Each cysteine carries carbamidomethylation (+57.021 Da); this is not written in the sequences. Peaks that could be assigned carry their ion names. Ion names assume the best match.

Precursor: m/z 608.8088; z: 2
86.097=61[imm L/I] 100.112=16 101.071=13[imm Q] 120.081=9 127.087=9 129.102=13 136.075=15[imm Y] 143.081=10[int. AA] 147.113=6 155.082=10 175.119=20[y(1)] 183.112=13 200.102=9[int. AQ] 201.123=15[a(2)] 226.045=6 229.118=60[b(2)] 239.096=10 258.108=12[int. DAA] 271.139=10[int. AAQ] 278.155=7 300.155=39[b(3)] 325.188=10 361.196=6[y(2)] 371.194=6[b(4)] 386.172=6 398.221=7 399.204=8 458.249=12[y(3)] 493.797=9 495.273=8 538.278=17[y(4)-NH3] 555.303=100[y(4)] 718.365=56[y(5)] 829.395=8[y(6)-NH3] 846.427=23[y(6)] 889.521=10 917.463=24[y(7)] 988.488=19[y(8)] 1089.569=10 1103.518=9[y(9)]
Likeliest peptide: LDAAQYPPWR, confident
Elemental formula: C57H81N15O15
Theoretical neutral mass: 1215.6037 Da
Mass error: -0.5 ppm
Explained intensity: 77%
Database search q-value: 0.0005
Observed mass: 1215.603 Da
Peptide ends: one end was not made by the enzyme

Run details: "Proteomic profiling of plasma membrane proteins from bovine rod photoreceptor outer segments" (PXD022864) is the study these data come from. The study covers Bos taurus and Mus musculus. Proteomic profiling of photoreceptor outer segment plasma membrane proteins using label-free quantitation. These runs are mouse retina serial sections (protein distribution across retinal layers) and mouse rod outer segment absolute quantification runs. Recorded for this sample: material: retina serial section; section number: 1. The protease used was trypsin. Mass spectrometer: Q Exactive HF. Fragmentation method: HCD.